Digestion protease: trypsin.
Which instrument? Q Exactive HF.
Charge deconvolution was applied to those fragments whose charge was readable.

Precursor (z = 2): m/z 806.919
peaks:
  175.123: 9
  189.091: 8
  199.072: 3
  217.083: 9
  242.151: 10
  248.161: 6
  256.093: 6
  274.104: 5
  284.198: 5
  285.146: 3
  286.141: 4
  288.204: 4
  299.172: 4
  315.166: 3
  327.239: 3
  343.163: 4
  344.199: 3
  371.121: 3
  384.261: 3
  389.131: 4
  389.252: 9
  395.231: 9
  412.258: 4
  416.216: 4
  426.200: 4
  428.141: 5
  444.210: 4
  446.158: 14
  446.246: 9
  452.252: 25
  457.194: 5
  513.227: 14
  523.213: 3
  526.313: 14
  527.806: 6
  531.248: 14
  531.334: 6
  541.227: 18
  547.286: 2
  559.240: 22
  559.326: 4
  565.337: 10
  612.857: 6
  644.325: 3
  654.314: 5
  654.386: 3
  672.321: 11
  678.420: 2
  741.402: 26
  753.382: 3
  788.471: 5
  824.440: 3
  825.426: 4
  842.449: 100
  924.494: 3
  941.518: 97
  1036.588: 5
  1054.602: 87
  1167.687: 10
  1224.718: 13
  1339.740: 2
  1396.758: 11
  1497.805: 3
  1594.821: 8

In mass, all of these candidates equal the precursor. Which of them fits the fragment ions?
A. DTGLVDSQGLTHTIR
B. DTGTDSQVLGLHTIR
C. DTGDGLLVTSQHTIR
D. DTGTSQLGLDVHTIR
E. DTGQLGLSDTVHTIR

The peptide is DTGDGLLVTSQHTIR (C).

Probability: 99%
Peak assignments: y(7) = 842.45; y(8) = 941.52; y(9) = 1054.60; y(6) = 741.40; b(6) = 559.24; b(6)-H2O = 541.23; y(4) = 526.31; y(11) = 1224.72; y(13) = 1396.76; b(7) = 672.32; y(10) = 1167.69; y(3) = 389.25; b(2) = 217.08; b(3)-H2O = 256.09; y(11)++ = 612.86; y(9)++ = 527.81; b(7)-H2O = 654.31; b(5)-H2O = 428.14; int. GLL = 284.20; y(9)-H2O = 1036.59; b(3) = 274.10; b(4) = 389.13; int. DGL = 286.14; int. GDGL = 343.16; y(2) = 288.20; y(7)-NH3 = 825.43; int. VTSQ = 416.22; y(7)-H2O = 824.44; b(8)-H2O = 753.38; y(14) = 1497.81; y(8)-NH3 = 924.49; b(2)-H2O = 199.07; b(4)-H2O = 371.12; a(7) = 644.33; y(12) = 1339.74